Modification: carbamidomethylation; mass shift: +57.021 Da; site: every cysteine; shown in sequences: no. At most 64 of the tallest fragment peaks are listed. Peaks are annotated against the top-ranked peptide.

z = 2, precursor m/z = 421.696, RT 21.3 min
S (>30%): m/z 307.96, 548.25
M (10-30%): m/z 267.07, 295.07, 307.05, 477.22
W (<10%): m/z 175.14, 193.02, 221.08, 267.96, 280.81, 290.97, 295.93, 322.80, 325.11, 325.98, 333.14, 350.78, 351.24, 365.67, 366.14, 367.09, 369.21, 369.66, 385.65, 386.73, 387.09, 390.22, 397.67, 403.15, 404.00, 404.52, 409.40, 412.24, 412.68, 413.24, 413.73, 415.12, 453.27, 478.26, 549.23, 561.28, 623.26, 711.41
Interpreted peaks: y(4) = 390.22, y(5) = 477.22, y(6) = 548.25, y(7) = 711.41, b(2) = 295.07, b(3) = 366.14, b(4) = 453.27, a(2) = 267.07, p-H2O²⁺ = 412.68, b(3) iso1 = 367.09, y(5) iso1 = 478.26, y(6) iso1 = 549.23
Leading candidate: MYASGSAR
Confidence: firm
Other candidates: -
Modifications: none
Bond coverage: 4 of 7
Neutral mass: 841.377 Da
Order taken from the database: G5-R8

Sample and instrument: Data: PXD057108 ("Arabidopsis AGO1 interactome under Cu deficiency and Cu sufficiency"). The sample analysed here came from Arabidopsis thaliana. Seedlings grown 12 days on Cu-sufficient or Cu-deficient plates; TST-AGO1 complexes purified on Strep-Tactin XT; short SDS-PAGE, in-gel trypsin digestion, C18 desalting; nanoLC C18 60 min gradient, Orbitrap Fusion positive DDA Top50 with CID ion-trap MS/MS. Recorded for this sample: strain: Col-0; material: seedlings; time: 12 days growth; extract: Strep-Tactin affinity purification of TST-AGO1 complexes. Digestion enzyme: trypsin. Run on Orbitrap Fusion, fragmented with CID. MS2 resolution: low (0.5 m/z tolerance).